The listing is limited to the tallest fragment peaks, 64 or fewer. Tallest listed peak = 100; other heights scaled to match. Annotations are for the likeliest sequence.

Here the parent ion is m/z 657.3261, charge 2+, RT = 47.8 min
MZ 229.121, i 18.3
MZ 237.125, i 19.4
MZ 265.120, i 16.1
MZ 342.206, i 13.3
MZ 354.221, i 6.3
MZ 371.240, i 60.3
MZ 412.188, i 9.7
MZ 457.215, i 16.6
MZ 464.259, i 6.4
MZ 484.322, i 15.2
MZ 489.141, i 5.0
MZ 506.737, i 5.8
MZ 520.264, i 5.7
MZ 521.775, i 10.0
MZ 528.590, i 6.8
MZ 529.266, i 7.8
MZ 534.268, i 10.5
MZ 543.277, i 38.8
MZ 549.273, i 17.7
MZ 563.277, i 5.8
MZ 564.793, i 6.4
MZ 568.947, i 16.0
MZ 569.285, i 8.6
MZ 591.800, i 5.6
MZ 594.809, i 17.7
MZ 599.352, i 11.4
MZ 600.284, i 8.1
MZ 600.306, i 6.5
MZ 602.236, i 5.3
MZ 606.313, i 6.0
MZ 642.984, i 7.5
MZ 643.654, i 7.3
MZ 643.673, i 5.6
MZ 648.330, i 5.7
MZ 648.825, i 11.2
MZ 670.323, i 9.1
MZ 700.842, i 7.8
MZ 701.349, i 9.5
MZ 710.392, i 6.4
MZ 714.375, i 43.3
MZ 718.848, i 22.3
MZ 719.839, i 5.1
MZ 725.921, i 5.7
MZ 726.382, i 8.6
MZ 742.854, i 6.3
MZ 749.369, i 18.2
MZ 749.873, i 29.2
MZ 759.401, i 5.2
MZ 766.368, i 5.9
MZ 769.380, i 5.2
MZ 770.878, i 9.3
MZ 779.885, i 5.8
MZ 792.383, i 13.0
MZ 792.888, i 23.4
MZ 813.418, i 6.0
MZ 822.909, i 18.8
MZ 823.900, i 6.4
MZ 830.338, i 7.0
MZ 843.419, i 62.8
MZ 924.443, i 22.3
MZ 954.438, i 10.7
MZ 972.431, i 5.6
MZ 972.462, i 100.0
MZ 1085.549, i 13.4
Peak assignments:
371.240	y3 +PVR
484.322	y4 +I
599.352	y5 +D
714.375	y6 +D
843.419	y7 +E
972.462	y8 +E
1085.549	y9 +I
543.277	y9²⁺
229.121	b2 +DL
342.206	b3 +I
600.284	b5 +EE
830.338	b7 +DD
954.438	y8-H2O
534.268	y9-H2O²⁺
648.330	parent-H2O²⁺
648.825	parent-NH3²⁺
First choice: DLIEEDDIPVR, fairly confident
Modified residues: none
Monoisotopic mass: 1312.6511 Da
Precursor error: -10.2 ppm
Share of listed intensity explained: 47%
Cleavages seen: 7 of 10
Specificity: one end was not made by the enzyme
Order not fixed by the main ion series: D1-L2, P9-R11

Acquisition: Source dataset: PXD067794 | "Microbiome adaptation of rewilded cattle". Taxonomy: Bos taurus. Sample conditions: material: feces; setting: rewilded free-ranging herd, forest and coastal foraging; extract: microbial cell protein, in-gel tryptic digest. The sample was digested using trypsin. Instrument of acquisition: timsTOF Pro.